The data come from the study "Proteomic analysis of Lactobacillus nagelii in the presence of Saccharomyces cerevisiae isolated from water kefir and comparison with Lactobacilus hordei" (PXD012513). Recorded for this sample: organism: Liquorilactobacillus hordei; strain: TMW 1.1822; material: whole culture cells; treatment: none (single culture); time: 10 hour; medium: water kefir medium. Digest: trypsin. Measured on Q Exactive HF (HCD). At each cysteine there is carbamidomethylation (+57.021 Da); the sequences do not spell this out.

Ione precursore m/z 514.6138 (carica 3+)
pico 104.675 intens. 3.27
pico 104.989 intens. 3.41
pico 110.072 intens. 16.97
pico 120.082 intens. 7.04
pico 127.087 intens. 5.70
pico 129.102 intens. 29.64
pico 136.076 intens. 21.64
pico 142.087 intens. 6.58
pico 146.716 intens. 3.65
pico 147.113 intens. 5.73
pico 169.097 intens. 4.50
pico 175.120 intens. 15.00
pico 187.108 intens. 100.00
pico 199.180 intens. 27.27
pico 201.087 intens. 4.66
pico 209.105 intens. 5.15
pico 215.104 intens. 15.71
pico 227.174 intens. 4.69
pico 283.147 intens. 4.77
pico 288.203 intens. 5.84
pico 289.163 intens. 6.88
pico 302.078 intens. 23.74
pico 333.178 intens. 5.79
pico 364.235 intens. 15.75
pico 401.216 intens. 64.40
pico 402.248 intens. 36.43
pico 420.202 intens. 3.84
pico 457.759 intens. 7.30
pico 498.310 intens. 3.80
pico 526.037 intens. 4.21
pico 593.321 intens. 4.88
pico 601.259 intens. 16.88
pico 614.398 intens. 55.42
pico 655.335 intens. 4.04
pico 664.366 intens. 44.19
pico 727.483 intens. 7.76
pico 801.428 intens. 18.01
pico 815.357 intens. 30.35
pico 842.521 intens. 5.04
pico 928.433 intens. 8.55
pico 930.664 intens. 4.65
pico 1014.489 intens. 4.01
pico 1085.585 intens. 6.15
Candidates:
#1 DVGGKDQDIVLINR | 99%
PTMs: none
Formula: C65H112N20O23
Theoretical neutral mass: 1540.8209 Da
Cleavages seen: 8 of 13
From protein: Phosphate-binding protein (BSQ49_08580, A0A3Q8CYY4)
Residues: 150-163
Species: Liquorilactobacillus hordei
Stretches of unproven order: D1-V2, G3-K5, D6-Q7, V10-L11
Annotation: 175.12 is y1 | 187.11 is a2 | 199.18 is internal LI-CO | 215.10 is b2 | 227.17 is internal LI | 289.16 is y2 | 402.25 is y3 | 498.31 is y4-NH3 | 614.40 is y5 | 664.37 is y12^2 | 727.48 is y6 | 815.36 is b8 | 842.52 is y7 | 928.43 is b9 | 1085.59 is y9